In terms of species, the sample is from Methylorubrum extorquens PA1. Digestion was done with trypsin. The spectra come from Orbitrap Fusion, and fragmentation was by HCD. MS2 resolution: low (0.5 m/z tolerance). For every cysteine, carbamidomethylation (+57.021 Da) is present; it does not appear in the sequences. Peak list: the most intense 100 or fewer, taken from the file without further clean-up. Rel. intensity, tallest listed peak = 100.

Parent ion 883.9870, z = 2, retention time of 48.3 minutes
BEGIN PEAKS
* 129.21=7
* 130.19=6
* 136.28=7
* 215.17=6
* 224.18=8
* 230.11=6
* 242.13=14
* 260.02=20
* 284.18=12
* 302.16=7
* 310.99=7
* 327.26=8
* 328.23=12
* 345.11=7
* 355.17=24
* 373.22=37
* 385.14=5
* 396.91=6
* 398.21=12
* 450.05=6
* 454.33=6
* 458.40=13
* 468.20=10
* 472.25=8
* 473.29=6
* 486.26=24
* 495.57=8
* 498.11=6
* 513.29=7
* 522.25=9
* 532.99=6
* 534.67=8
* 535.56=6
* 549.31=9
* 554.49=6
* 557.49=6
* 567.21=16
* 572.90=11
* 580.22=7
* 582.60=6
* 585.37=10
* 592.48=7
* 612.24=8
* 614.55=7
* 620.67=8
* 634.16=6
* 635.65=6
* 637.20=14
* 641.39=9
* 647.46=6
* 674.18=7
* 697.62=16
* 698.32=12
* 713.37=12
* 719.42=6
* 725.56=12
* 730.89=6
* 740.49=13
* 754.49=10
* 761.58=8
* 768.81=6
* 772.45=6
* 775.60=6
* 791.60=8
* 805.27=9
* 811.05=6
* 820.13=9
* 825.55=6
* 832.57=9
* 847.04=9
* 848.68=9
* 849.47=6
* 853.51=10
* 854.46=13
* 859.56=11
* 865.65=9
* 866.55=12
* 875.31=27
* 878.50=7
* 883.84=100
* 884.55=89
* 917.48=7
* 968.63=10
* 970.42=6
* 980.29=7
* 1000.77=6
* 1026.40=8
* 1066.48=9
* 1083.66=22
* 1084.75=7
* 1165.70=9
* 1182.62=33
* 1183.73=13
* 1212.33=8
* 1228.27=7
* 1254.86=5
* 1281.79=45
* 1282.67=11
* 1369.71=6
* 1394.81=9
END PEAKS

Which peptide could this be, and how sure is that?
1) ASTLIVVDDIKVDNHK - confident

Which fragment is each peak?
284.18,y2
398.21,y3
513.29,y4
612.24,y5
740.49,y6
853.51,y7
968.63,y8
1083.66,y9
1182.62,y10
1281.79,y11
641.39,y11²⁺
1394.81,y12
754.49,y13²⁺
848.68,y15²⁺
260.02,b3
373.22,b4
486.26,b5
585.37,b6
1254.86,b12
1369.71,b13
1066.48,y9-NH3
242.13,b3-H2O
355.17,b4-H2O
468.20,b5-H2O
458.40,a5
875.31,p-H2O²⁺
1084.75,y9+i
1183.73,y10+i
1282.67,y11+i

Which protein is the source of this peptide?
Large ribosomal subunit protein uL4 (rplD, A9W4Q2), residues 119 to 134.

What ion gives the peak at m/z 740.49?
The ion observed at m/z 740.49 is y6. It represents the last 6 residues (KVDNHK), charge 1+.

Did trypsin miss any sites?
1 missed, following K11.

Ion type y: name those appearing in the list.
y2, y3, y4, y5, y6, y7, y8, y9, y10, y11, y12, y13 and y15.